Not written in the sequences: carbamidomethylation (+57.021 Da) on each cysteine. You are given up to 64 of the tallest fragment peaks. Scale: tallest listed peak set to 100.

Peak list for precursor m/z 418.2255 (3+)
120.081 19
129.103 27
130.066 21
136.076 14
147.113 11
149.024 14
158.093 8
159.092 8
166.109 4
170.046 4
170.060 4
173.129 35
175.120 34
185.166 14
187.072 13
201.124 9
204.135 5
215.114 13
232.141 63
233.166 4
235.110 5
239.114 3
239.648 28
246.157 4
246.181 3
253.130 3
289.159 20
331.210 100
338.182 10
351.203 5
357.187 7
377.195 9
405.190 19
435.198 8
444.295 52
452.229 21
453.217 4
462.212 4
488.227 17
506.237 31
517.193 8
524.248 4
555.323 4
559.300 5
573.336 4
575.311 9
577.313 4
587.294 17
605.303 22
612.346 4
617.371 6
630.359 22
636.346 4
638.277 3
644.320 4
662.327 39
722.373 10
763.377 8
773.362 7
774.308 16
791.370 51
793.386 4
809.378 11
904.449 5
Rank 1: EGVHTVGELVGR, 99%
Cleavages seen: 8 of 11 | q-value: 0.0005 | Observed mass: 1251.655 Da | Stretches of unproven order: E1-G2, V3-T5
Peak identities: 158.093 [y1-NH3] | 166.109 [y3++] | 173.129 [internal TV-CO] | 175.120 [y1] | 187.072 [b2] | 201.124 [internal TV] | 215.114 [y2-NH3] | 232.141 [y2] | 239.114 [internal HT] | 331.210 [y3] | 338.182 [internal VHT] | 405.190 [b8++] | 444.295 [y4] | 506.237 [b5-H2O] | 524.248 [b5] | 555.323 [y5-H2O] | 573.336 [y5] | 605.303 [b6-H2O] | 612.346 [y6-H2O] | 630.359 [y6] | 662.327 [b7-H2O] | 791.370 [b8-H2O] | 809.378 [b8] | 904.449 [b9-H2O]

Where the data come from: Proteolysis was carried out with trypsin. Fragmentation was carried out by HCD, with Q Exactive as the instrument.